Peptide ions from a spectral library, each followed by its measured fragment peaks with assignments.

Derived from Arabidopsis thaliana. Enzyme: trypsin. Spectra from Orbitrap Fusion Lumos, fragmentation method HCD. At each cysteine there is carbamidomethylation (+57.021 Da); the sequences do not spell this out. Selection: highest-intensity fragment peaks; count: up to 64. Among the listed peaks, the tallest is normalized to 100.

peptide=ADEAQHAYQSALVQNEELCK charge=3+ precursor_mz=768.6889
110.072 [24] "imm(H)"
120.081 [22]
129.102 [57] "y1-18"
130.085 [21] "y1-17"
136.075 [61] "imm(Y)"
139.359 [19]
147.112 [33] "y1"
168.024 [21]
168.294 [23]
174.626 [20]
175.118 [21]
178.291 [24]
187.071 [26] "b2"
197.364 [23]
198.086 [22]
213.087 [24]
226.080 [26] "int NE-18"
228.130 [24]
244.092 [37] "int NE"
244.907 [33]
245.076 [41] "int DE"
284.163 [32]
292.133 [29]
301.128 [25]
307.142 [78] "y2"
420.227 [52] "y3"
490.529 [24]
541.295 [29]
542.229 [47] "b10-18(2+)"
549.271 [43] "y4"
577.748 [28] "b11-18(2+)"
652.273 [43] "b6"
655.332 [30]
678.317 [38] "y5"
723.304 [71] "b7"
725.361 [43]
760.384 [27]
792.358 [96] "y6"
886.372 [62] "b8"
902.396 [54] "y7-18"
903.386 [95] "y7-17"
920.411 [87] "y7"
1014.438 [43] "b9"
1019.481 [100] "y8"
1101.468 [34] "b10"
1132.529 [58]
1133.494 [52]
1154.478 [54] "b11-18"
1172.488 [59] "b11"
Match confidence: 0.99

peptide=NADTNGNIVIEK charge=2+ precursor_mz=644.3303
113.071 [13]
120.080 [14]
129.102 [24] "y1-18"
130.086 [11] "y1-17"
133.043 [11]
136.075 [21]
141.065 [25]
143.117 [14]
147.112 [28] "y1"
158.092 [100] "a2"
169.060 [17] "b2-17"
175.118 [66]
177.102 [9]
186.087 [66] "b2"
258.112 [13]
258.144 [33] "y2-18"
276.155 [25] "y2"
284.089 [10] "b3-17"
285.156 [10] "int GNI"
288.135 [18]
290.137 [11]
301.112 [11] "b3"
316.127 [10]
339.135 [11]
353.177 [11]
377.172 [16]
389.238 [35] "y3"
418.204 [12]
481.263 [16]
488.309 [31] "y4"
505.237 [10]
506.212 [10]
512.218 [55]
515.327 [10]
520.986 [24]
521.988 [51]
528.253 [9]
567.981 [9]
584.245 [16]
600.302 [14]
615.270 [11]
626.365 [12]
627.320 [12]
678.263 [9]
679.274 [13]
697.314 [15]
709.380 [10]
732.323 [23]
772.453 [20] "y7"
779.311 [15]
780.315 [25]
803.365 [20]
805.356 [11]
810.409 [11]
810.926 [12]
859.947 [13]
886.496 [22] "y8"
893.403 [15]
902.434 [12]
987.541 [23] "y9"
1053.418 [10]
1085.553 [11] "y10-17"
1102.566 [32] "y10"
1183.593 [11]
Match confidence: 0.99

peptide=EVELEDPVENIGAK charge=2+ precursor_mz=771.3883
110.071 [4]
113.070 [6]
124.981 [4]
129.102 [10] "y1-18"
136.075 [12]
147.113 [13] "y1"
148.059 [5]
150.092 [5]
183.112 [23]
185.164 [13]
197.128 [20] "int PV"
201.123 [57] "a2"
211.107 [26] "b2-18"
213.158 [9]
215.138 [15] "int EL-28"
225.122 [10] "int EL-18"
226.121 [6]
229.118 [29] "b2"
233.829 [5]
243.134 [17] "int EL"
275.171 [13] "y3"
312.156 [9] "int DPV"
315.201 [8]
326.172 [10] "int PVE"
340.151 [26] "b3-18"
358.160 [28] "b3"
372.180 [7]
388.260 [9]
414.234 [13] "y8(2+)"
440.212 [15] "int PVEN"
502.296 [12] "y5"
586.330 [13]
631.340 [18] "y6"
700.333 [6]
714.386 [8]
715.390 [9]
797.369 [11]
813.456 [7]
814.453 [11]
827.460 [100] "y8"
942.487 [39] "y9"
972.519 [7]
1047.213 [6]
1055.586 [7]
1071.532 [25] "y10"
1072.518 [11]
1184.617 [15] "y11"
1199.658 [8]
1313.649 [8] "y12"
Match confidence: 0.99